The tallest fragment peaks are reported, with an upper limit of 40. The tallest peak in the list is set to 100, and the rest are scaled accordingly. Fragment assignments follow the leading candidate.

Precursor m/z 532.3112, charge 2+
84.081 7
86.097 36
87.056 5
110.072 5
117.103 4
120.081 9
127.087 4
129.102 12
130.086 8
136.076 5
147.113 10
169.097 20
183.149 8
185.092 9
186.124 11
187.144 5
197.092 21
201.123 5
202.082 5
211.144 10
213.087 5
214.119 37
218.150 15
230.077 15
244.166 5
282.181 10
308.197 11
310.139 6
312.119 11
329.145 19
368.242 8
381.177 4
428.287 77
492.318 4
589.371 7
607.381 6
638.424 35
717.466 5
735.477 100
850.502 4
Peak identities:
147.113,y1
218.150,y2
428.287,y4
638.424,y6
735.477,y7
368.242,y7^2
850.502,y8
214.119,b2
329.145,b3
129.102,y1-H2O
130.086,y1-NH3
201.123,y2-NH3
197.092,b2-NH3
312.119,b3-NH3
186.124,a2
183.149,int PI-CO
185.092,int DP-CO
202.082,int ND-CO
211.144,int PI
213.087,int DP
230.077,int ND
282.181,int PLA
308.197,int PPI
310.139,int DPP
492.318,int PIPLA
589.371,int PPIPLA
84.081,imm. K-NH3
86.097,imm. L/I
87.056,imm. N
What it could be:
1) VNDPPIPLAK (0.99)
Mods: none | Error: +0.5 ppm | Intensity explained: 88% | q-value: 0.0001 | Neutral mass: 1062.608 Da | Order not shown by the fragments: V1-N2, P5-I6, P7-L8

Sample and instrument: Enzyme used for proteolysis: trypsin. What were the spectra measured on? Q Exactive.